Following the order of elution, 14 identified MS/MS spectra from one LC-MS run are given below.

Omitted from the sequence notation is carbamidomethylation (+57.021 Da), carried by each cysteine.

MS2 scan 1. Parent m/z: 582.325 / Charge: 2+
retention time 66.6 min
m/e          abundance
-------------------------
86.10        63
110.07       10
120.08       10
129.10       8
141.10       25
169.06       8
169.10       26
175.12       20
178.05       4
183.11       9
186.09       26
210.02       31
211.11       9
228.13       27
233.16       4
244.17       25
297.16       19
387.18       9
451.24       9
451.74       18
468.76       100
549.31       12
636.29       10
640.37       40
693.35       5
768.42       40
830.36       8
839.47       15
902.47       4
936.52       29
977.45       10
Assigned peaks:
244.17 y2+
640.37 y6+
768.42 y8+
839.47 y9+
936.52 y10+
468.76 y10++
228.13 b2+
129.10 y1-H2O+
211.11 b2-NH3+
902.47 b10-H2O+
141.10 internal PA-CO
169.10 internal PA
297.16 internal PAGA
86.10 Imm-L/I
Putative peptide: LNPAGAPAVEPK (90%)

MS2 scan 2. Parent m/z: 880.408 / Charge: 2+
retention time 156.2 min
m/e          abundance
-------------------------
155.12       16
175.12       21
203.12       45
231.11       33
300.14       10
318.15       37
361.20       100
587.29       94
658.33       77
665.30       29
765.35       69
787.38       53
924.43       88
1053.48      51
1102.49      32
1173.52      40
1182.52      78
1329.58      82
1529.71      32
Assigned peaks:
175.12 y1+
361.20 y2+
587.29 y4+
658.33 y5+
787.38 y6+
924.43 y7+
1053.48 y8+
1182.52 y9+
1329.58 y10+
665.30 y10++
1529.71 y12+
765.35 y12++
231.11 b2+
318.15 b3+
1102.49 b9+
1173.52 b10+
300.14 b3-H2O+
203.12 a2+
Putative peptide: VMSLFEEHEAPEWR (99%)

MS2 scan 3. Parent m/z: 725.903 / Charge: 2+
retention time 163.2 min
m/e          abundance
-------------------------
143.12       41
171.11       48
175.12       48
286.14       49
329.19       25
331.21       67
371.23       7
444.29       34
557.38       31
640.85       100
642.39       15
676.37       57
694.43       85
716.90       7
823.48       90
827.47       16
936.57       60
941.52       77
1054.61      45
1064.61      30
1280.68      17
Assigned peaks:
175.12 y1+
331.21 y3+
444.29 y4+
557.38 y5+
694.43 y6+
823.48 y7+
936.57 y8+
1064.61 y9+
1280.68 y11+
640.85 y11++
676.37 y12++
171.11 b2+
143.12 a2+
716.90 precursor-H2O++
Putative peptide: VASEQLEHLLGVR (99%)

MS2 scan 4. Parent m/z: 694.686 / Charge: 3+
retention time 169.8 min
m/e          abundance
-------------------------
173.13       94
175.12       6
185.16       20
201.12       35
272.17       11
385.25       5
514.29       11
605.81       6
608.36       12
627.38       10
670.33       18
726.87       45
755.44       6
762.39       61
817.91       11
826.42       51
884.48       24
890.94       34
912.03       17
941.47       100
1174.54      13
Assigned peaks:
175.12 y1+
605.81 y10++
670.33 y11++
726.87 y12++
762.39 y13++
826.42 y14++
890.94 y15++
941.47 y16++
201.12 b2+
817.91 y14-NH3++
173.13 a2+
Putative peptide: SLTEQALETYLSSEQARR (90%)

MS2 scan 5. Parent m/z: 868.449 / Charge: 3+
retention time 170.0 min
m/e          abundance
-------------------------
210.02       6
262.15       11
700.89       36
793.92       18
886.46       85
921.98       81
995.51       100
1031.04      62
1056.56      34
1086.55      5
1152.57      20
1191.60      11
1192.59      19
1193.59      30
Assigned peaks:
262.15 y2+
700.89 y13++
793.92 y15++
886.46 y17++
921.98 y18++
995.51 y19++
1031.04 y20++
1152.57 y22++
1086.55 b21++
Putative peptide: VSLDQAFAGQADSPLHVHLGQGLSR (90%)

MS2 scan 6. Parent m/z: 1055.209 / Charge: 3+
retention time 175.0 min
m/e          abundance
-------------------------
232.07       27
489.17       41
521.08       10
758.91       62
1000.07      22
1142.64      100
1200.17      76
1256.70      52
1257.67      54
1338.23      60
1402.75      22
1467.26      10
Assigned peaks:
758.91 y13++
1000.07 y17++
1142.64 y20++
1200.17 y21++
1256.70 y22++
1338.23 y23++
1402.75 y24++
232.07 b2+
489.17 b4+
Putative peptide: ACQEYLDGIDQLKLPHDRIPQLGEINK (90%)

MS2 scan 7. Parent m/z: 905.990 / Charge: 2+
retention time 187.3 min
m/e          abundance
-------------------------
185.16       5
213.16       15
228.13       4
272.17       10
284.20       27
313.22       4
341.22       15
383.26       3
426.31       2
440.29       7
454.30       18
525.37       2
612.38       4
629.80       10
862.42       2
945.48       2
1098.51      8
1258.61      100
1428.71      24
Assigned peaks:
272.17 y2+
612.38 y5+
945.48 y8+
1258.61 y11+
629.80 y11++
1428.71 y13+
213.16 b2+
284.20 b3+
383.26 b4+
440.29 b5+
185.16 a2+
228.13 internal LN
341.22 internal LNI
Putative peptide: LVAVGLPSESMDLNIPR (99%)

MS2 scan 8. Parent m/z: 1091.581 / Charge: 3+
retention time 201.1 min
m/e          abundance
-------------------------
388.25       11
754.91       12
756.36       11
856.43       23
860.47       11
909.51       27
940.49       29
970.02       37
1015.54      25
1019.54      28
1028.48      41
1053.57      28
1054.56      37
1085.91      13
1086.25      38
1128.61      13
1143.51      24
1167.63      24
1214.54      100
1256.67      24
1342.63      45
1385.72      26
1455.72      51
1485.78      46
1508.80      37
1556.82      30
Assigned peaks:
856.43 y7+
1028.48 y9+
1143.51 y10+
1214.54 y11+
1342.63 y12+
1455.72 y13+
756.36 b6+
940.49 b8+
1053.57 b9+
1508.80 b13+
754.91 b13++
909.51 b16++
1085.91 precursor-NH3+++
1086.25 precursor-NH3+++ isotope
Putative peptide: LFKDHDLALLEVNPLVIKADGDLHCLDAK (90%)

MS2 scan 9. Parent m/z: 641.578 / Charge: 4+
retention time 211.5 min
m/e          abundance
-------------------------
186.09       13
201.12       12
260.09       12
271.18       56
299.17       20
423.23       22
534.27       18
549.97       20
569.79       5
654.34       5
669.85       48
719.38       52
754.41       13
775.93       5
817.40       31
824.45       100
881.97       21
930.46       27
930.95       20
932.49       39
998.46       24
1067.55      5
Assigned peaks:
654.34 y6+
817.40 y7+
930.46 y8+
1067.55 y9+
534.27 y9++
569.79 y10++
669.85 y12++
719.38 y13++
775.93 y14++
824.45 y15++
549.97 y15+++
881.97 y16++
932.49 y17++
186.09 b3+
299.17 b4+
271.18 a4+
201.12 internal LS
260.09 internal SGD
Putative peptide: AGGLSGDAATDPLVSLAHLYAHAAER (99%)

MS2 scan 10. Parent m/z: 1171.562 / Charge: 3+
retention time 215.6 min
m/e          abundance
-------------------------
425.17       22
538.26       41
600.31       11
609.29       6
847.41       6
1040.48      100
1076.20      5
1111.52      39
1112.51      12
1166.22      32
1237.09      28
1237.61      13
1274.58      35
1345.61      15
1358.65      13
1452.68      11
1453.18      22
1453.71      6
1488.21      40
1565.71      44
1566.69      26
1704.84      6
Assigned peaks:
600.31 y4+
1040.48 y9+
1111.52 y10+
1274.58 y11+
1345.61 y12+
1565.71 y14+
847.41 y15++
1358.65 y24++
1452.68 y26++
1488.21 y27++
425.17 b4+
538.26 b5+
609.29 b6+
1704.84 b16+
1237.09 b23++
1453.18 y26++ isotope
Putative peptide: ATDHIAGMHAMIQTLIDKGYAYAPGNGDVYYR (90%)

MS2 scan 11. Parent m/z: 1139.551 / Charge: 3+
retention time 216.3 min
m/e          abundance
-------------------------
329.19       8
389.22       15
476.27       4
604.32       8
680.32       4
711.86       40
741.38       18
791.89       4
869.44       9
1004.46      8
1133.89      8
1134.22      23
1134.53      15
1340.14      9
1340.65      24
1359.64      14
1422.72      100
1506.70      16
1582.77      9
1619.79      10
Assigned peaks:
329.19 y3+
476.27 y4+
604.32 y5+
741.38 y6+
869.44 y7+
1422.72 y13+
711.86 y13++
1582.77 y14+
791.89 y14++
1340.14 y24++
389.22 b3+
1004.46 b7+
1359.64 b11+
680.32 b11++
1506.70 b12+
1619.79 b13+
1133.89 precursor-NH3+++
1340.65 y24++ isotope
Putative peptide: LFQWYHEGLNAFLNTCPTGNALQHQFGPR (90%)

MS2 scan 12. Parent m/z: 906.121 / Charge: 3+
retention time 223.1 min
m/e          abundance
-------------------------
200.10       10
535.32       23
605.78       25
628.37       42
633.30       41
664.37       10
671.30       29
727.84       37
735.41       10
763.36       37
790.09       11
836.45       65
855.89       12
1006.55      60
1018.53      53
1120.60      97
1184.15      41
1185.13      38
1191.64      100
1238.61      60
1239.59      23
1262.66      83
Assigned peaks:
535.32 y4+
664.37 y5+
735.41 y6+
836.45 y7+
1006.55 y9+
1120.60 y10+
1191.64 y11+
1262.66 y12+
605.78 b10++
671.30 b11++
727.84 b12++
763.36 b13++
855.89 b15++
Putative peptide: NDAHKLIEECMLAANVATAEFLQK (90%)

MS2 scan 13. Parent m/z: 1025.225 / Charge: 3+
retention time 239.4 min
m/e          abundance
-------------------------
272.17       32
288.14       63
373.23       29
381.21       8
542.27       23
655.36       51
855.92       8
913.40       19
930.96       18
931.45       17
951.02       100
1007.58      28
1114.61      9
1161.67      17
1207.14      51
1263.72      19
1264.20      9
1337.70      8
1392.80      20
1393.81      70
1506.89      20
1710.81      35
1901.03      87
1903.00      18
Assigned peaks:
381.21 y3+
1161.67 y10+
1901.03 y17+
951.02 y17++
1007.58 y18++
1114.61 y20++
1207.14 y22++
1263.72 y23++
288.14 b3+
Putative peptide: VMGIFLGQDVIPIDLAETPQKSQLVFSK (90%)

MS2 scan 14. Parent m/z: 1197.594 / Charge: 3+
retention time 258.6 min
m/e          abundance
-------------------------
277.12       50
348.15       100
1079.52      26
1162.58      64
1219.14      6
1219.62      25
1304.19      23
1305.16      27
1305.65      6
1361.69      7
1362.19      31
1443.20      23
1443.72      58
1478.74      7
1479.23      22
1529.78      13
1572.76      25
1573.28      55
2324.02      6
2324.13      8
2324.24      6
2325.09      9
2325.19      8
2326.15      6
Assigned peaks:
1079.52 y10+
2324.13 y21+
1162.58 y21++
1219.14 y22++
1304.19 y24++
1361.69 y25++
1443.20 y26++
1478.74 y27++
1572.76 y29++
277.12 b2+
348.15 b3+
1529.78 b29++
1305.65 y12-H2O+
1479.23 y27++ isotope
Putative peptide: FEAVSTAYDGIIPALLTDKFDMIGSGMTLTQER (90%)

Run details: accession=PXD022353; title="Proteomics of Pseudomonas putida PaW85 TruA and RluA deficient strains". The specimen is from Pseudomonas putida KT2440. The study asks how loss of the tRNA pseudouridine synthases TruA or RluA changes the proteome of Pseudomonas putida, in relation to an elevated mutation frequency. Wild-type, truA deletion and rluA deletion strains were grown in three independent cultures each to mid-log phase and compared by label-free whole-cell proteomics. The sample: strain: PaW85 (KT2440 isogenic); material: whole cells; genotype: wild type; medium: M9 glucose + casamino acids; time: mid-log phase. Digestion: trypsin. Acquired on LTQ Orbitrap XL.